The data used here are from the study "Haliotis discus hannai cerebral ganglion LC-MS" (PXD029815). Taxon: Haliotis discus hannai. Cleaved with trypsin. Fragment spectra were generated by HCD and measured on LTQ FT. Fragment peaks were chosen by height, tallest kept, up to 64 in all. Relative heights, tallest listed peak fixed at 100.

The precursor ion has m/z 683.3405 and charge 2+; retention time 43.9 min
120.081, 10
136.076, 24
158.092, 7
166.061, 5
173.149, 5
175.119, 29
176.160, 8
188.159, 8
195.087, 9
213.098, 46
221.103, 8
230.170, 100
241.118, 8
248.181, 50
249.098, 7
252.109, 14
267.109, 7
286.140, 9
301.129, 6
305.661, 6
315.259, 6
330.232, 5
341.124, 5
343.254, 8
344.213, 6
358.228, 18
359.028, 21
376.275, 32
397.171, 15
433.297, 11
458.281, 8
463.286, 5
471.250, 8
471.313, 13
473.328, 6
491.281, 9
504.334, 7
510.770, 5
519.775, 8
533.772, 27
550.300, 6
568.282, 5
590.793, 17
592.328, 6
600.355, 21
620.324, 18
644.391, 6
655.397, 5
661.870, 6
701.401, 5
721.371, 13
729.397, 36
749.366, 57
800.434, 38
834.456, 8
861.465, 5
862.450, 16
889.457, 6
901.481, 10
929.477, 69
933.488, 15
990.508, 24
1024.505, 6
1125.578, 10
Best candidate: (+229.16)-GGFEEIAGYHG
Conf.: 0.90
Runners-up: none close
Modifications: a TMT 6/10/11-plex tag on the N-terminus; Calculated mass: 1364.6564 Da; Precursor error: +7.4 ppm; From protein: Hemocyanin type 1 (A0A7R6RYX0); Location: 2960-2970; Peptide ends: one end was not made by the enzyme; Residues whose order the peaks leave open: G1-G2, H10-G11
Annotation:
120.081, 10 [Imm-F]
136.076, 24 [Imm-Y]
158.092, 7 [?]
166.061, 5 [?]
173.149, 5 [?]
175.119, 29 [?]
176.160, 8 [?]
188.159, 8 [?]
195.087, 9 [y2-H2O]
213.098, 46 [y2]
221.103, 8 [?]
230.170, 100 [cleaved tag]
241.118, 8 [?]
248.181, 50 [?]
249.098, 7 [?]
252.109, 14 [?]
267.109, 7 [?]
286.140, 9 [?]
301.129, 6 [?]
305.661, 6 [?]
315.259, 6 [?]
330.232, 5 [?]
341.124, 5 [?]
343.254, 8 [?]
344.213, 6 [b2]
358.228, 18 [?]
359.028, 21 [?]
376.275, 32 [?]
397.171, 15 [?]
433.297, 11 [?]
458.281, 8 [?]
463.286, 5 [a3]
471.250, 8 [?]
471.313, 13 [?]
473.328, 6 [?]
491.281, 9 [b3]
504.334, 7 [?]
510.770, 5 [?]
519.775, 8 [?]
533.772, 27 [?]
550.300, 6 [?]
568.282, 5 [?]
590.793, 17 [?]
592.328, 6 [a4]
600.355, 21 [?]
620.324, 18 [b4]
644.391, 6 [?]
655.397, 5 [?]
661.870, 6 [?]
701.401, 5 [?]
721.371, 13 [a5]
729.397, 36 [?]
749.366, 57 [b5]
800.434, 38 [?]
834.456, 8 [a6]
861.465, 5 [?]
862.450, 16 [b6]
889.457, 6 [?]
901.481, 10 [?]
929.477, 69 [?]
933.488, 15 [b7]
990.508, 24 [b8]
1024.505, 6 [?]
1125.578, 10 [?]